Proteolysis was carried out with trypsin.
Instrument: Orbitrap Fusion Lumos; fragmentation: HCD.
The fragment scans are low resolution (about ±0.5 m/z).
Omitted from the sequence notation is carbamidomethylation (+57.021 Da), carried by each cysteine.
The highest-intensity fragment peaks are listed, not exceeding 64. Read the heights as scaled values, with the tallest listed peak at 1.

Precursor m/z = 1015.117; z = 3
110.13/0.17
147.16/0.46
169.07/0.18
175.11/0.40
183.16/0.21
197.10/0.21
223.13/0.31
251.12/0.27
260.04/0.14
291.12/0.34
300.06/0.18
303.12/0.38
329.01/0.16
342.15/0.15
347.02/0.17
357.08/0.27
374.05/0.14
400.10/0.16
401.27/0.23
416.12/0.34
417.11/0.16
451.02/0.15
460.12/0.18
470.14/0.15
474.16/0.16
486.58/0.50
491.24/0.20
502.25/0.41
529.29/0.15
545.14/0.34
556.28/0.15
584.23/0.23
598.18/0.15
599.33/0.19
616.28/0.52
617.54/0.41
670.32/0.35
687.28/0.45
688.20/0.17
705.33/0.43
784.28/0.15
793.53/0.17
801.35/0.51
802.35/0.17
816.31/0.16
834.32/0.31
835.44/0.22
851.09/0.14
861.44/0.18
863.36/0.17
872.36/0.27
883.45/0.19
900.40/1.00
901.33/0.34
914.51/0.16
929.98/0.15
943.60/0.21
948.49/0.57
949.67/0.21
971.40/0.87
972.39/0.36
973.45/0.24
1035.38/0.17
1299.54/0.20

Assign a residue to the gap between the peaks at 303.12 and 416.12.
Delta = 113.00; match: leucine or isoleucine (L/I) (residue mass 113.08).

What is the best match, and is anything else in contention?
KNVCPAMVAPVCGSDASTYSNECELQR, 99%

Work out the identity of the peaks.
175.11 y1 | 300.06 b5 2+ | 303.12 y2 | 342.15 b3 | 401.27 b7 2+ | 416.12 y3 | 451.02 b8 2+ | 502.25 b4 | 545.14 y4 | 584.23 b11 2+ | 599.33 b5 | 670.32 b6 | 687.28 y5-H2O | 688.20 y5-H2O isotope | 705.33 y5 | 784.28 b7-NH3 | 801.35 b7 | 802.35 b7 isotope | 816.31 y6-H2O | 834.32 y6 | 883.45 b8-NH3 | 900.40 b8 | 901.33 b8 isotope | 914.51 b18-H2O 2+ | 929.98 y16-H2O 2+ | 948.49 y7 | 949.67 y7 isotope | 971.40 b9 | 972.39 b9 isotope | 1035.38 y8 | 1299.54 y10